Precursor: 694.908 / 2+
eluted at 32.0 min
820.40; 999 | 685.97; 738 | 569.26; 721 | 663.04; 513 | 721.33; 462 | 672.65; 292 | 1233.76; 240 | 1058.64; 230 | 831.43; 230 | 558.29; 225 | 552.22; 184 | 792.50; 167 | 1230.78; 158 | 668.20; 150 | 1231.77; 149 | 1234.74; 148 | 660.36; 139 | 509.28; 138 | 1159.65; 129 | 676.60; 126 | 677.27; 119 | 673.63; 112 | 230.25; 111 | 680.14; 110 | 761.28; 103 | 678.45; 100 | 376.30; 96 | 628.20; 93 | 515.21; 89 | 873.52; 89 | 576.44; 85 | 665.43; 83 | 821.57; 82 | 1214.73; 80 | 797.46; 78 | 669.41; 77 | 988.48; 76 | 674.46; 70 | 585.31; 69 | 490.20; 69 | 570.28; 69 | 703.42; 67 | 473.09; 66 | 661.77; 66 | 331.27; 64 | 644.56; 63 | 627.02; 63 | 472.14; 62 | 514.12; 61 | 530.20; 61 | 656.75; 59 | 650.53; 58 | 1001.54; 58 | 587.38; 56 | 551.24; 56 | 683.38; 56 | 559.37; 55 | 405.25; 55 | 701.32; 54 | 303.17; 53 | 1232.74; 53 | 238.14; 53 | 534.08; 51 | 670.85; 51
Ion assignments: 472.14 -> y4+; 569.26 -> y5+; 668.20 -> y6+; 831.43 -> y7+; 1001.54 -> y8+; 1058.64 -> y9+; 331.27 -> b1+; 558.29 -> b3+; 721.33 -> b4+; 820.40 -> b5+; 1214.73 -> b9+; 551.24 -> y5-H2O+; 552.22 -> y5-NH3+; 703.42 -> b4-H2O+; 303.17 -> a1+; 685.97 -> p-H2O++; 559.37 -> b3+ isotope; 570.28 -> y5+ isotope; 821.57 -> b5+ isotope
Best hit: (tmt)-TGK(ac)YVPPSLR (confident)
Share of listed intensity explained: 49% | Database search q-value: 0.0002 | Protein match: Eukaryotic translation initiation factor 3 subunit G (EIF3G, O75821) | Taxon: Homo sapiens | Measured neutral mass: 1387.801 Da

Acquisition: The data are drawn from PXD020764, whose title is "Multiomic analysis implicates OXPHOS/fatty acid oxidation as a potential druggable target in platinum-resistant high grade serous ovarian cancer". Origin (species): Homo sapiens. Sample details: material: cells; health: high grade serous ovarian cancer; extract: acetyl-lysine peptide enrichment (acetylome); multiplexed conditions: cell line pairs (platinum-sensitive and resistant), carboplatin 8 h, 24 h or vehicle, plus bridge channel. Protease for the digest: trypsin. Precursors were fragmented using CID; instrument: Orbitrap Fusion. Fragments were measured at unit resolution, so match them within 0.5 m/z.